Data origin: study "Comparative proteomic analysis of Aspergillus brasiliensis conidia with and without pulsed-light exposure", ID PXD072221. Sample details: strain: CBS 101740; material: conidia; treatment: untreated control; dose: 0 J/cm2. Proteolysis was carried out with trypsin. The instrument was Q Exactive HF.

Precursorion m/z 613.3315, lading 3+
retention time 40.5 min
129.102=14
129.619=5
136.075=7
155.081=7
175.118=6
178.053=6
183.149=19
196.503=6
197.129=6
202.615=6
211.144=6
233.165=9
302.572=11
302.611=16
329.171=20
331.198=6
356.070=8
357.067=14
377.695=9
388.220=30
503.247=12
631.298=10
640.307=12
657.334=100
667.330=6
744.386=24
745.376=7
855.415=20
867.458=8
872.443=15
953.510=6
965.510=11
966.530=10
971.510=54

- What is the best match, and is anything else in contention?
    GPKPYNPIVQLQDGPSK | 99%

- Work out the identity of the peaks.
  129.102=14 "y(1)-H2O"
129.619=5 "n/a"
136.075=7 "imm Y"
155.081=7 "b(2)"
175.118=6 "n/a"
178.053=6 "n/a"
183.149=19 "int(PI-CO)"
196.503=6 "n/a"
197.129=6 "n/a"
202.615=6 "n/a"
211.144=6 "int(PI)"
233.165=9 "n/a"
302.572=11 "n/a"
302.611=16 "n/a"
329.171=20 "b(6)++"
331.198=6 "y(3)"
356.070=8 "n/a"
357.067=14 "n/a"
377.695=9 "b(7)++"
388.220=30 "y(4)"
503.247=12 "y(5)"
631.298=10 "y(6)"
640.307=12 "b(6)-NH3"
657.334=100 "b(6)"
667.330=6 "n/a"
744.386=24 "y(7)"
745.376=7 "n/a"
855.415=20 "y(8)-NH3"
867.458=8 "b(8)"
872.443=15 "y(8)"
953.510=6 "y(9)-H2O"
965.510=11 "n/a"
966.530=10 "b(9)"
971.510=54 "y(9)"

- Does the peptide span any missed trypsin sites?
  No missed cleavages.